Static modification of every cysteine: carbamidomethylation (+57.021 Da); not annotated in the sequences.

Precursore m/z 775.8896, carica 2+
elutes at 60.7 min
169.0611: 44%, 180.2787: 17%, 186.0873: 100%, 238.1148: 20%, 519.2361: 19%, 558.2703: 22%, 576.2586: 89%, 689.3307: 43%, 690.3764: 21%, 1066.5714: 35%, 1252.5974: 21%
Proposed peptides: {"GQIGETYLIGADGEK": 0.90}
Error: +1.4 ppm
Backbone bonds with an ion: 4 of 14
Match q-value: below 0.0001
Taxon: Streptococcus pneumoniae
Residues the ladder does not order: G1-Q2, G4-I9, A11-K15
Labelled peaks:
519.24 y5
576.26 y6
1252.60 y12
186.09 b2
169.06 b2-NH3

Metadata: The study covers Streptococcus pneumoniae TIGR4 and Streptococcus pneumoniae D39. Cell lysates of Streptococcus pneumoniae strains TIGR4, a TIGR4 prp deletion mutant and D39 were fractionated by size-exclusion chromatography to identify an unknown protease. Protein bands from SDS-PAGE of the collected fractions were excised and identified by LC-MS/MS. The sample: strain: D39; genotype: wild type; material: cell lysate; extract: size-exclusion fractions 4-5, >10 kDa, SDS-PAGE band. The digest was prepared with trypsin. Mass spectrometer: Q Exactive HF.